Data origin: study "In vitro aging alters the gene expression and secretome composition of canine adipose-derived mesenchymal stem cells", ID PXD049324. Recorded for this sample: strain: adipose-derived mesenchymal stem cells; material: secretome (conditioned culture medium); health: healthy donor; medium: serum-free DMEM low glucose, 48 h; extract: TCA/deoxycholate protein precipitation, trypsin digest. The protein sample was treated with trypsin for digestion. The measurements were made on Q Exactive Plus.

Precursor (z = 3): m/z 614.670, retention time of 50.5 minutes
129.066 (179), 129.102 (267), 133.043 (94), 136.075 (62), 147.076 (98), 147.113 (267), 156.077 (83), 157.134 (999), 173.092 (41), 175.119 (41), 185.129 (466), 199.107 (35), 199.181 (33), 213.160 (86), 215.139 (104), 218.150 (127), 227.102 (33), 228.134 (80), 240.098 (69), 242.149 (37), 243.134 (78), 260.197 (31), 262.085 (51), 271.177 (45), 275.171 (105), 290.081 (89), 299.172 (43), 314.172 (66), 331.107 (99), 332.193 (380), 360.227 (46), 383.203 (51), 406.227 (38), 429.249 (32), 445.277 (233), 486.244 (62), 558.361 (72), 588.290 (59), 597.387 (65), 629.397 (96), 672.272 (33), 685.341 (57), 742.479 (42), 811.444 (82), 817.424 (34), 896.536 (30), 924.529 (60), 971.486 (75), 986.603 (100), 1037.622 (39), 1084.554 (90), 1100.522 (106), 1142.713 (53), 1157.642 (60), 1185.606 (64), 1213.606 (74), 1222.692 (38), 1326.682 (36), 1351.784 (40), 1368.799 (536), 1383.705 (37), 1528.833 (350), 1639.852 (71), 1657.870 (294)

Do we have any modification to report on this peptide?
Yes. To be listed: carbamidomethylation on C4.

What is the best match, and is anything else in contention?
ALEC(+57.02)PERPFLAILGGAK
Probability correct: 99%

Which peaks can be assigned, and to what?
m/z 147.113: y1+
m/z 218.150: y2+
m/z 275.171: y3+
m/z 332.193: y4+
m/z 445.277: y5+
m/z 558.361: y6+
m/z 629.397: y7+
m/z 742.479: y8+
m/z 986.603: y10+
m/z 1142.713: y11+
m/z 1368.799: y13+
m/z 1528.833: y14+
m/z 1657.870: y15+
m/z 185.129: b2+
m/z 314.172: b3+
m/z 1100.522: b9+
m/z 1213.606: b10+
m/z 129.102: y1-H2O+
m/z 1351.784: y13-NH3+
m/z 1639.852: y15-H2O+
m/z 157.134: a2+
m/z 1185.606: a10+
m/z 129.066: int GA
m/z 199.107: int PE-CO
m/z 215.139: int LE-CO
m/z 227.102: int PE
m/z 228.134: int LGG
m/z 243.134: int LE
m/z 262.085: int EC(+57.02)-CO
m/z 290.081: int EC(+57.02)
m/z 299.172: int LGGA
m/z 383.203: int PER
m/z 429.249: int PFLA
m/z 133.043: imm C(cam)

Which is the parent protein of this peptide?
Phosphoglycerate kinase (PGK1, A0A8I3PEK9), residues 200 to 216.

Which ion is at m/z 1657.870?
At m/z 1657.870 the ion is y15+, which denotes the last 15 residues (ECPERPFLAILGGAK), charge 1+.

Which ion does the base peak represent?
m/z: 157.134 | Ion: a2+ | Description: the first 2 residues (AL), charge 1+, minus CO